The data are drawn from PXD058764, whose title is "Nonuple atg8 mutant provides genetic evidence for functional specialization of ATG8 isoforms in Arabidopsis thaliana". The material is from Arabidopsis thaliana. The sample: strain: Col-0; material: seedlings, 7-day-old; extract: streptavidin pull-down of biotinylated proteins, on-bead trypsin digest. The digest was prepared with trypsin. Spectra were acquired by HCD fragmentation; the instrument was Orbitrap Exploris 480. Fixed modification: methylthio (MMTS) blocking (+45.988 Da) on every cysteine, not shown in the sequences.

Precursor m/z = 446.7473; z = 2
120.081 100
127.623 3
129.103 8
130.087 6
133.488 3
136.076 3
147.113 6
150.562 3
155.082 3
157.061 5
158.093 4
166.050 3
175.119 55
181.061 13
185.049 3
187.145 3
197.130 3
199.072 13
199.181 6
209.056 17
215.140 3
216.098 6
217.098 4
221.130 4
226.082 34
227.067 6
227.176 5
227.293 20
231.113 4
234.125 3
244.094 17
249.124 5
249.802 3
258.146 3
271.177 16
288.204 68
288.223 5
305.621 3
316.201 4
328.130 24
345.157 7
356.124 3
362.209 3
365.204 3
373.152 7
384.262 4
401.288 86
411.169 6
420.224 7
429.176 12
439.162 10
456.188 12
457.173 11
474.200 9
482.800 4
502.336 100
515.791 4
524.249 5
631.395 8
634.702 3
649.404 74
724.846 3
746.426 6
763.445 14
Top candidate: ENFTILR - 0.99
Chemical formula: C40H65N11O12 | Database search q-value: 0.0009 | Order not fixed by the main ion series: none
Annotation: Imm-F 120.081, y1-NH3 158.093, y1 175.119, int TI-CO 187.145, int TI-H2O 197.130, int IL-CO 199.181, int TI 215.140, a2 216.098, int FT-CO 221.130, b2-H2O 226.082, b2-NH3 227.067, int IL 227.176, int FT-H2O 231.113, b2 244.094, int FT 249.124, y2-NH3 271.177, y2 288.204, y5-H2O²⁺ 316.201, int FTI 362.209, b3-H2O 373.152, y3-NH3 384.262, y3 401.288, b4-H2O 474.200, y4 502.336, y5-H2O 631.395, y5 649.404, y6-NH3 746.426, y6 763.445